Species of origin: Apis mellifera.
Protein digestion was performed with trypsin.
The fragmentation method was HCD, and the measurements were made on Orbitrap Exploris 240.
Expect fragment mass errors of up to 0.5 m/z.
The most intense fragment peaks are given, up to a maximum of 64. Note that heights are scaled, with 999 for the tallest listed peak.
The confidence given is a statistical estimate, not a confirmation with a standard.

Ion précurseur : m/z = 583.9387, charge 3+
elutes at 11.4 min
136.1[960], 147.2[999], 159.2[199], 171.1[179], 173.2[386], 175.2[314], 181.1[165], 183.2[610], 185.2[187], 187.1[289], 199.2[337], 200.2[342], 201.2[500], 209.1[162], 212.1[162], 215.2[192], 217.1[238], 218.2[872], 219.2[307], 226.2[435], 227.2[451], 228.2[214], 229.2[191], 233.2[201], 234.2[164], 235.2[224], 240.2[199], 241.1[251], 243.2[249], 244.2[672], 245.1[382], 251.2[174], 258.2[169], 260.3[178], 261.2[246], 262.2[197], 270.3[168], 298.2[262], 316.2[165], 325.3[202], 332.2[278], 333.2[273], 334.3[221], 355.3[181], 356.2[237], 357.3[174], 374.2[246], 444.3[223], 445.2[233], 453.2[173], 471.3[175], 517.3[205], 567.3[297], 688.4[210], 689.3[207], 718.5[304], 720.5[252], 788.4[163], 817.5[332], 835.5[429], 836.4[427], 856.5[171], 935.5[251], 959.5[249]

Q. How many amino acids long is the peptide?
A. Length: 15 residues.

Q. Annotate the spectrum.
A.
y1 +K	147.2
y2 +A	218.2
y6	720.5
y7 +D	835.5
y9^3+ +KV	355.3
b2 +KD	244.2
b6	688.4
y2-H2O	200.2
b2-H2O	226.2
b2-NH3	227.2
b4 or y4-H2O	444.3

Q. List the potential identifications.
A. KDSIEDKVDEEEDAK
Estimated probability: 0.99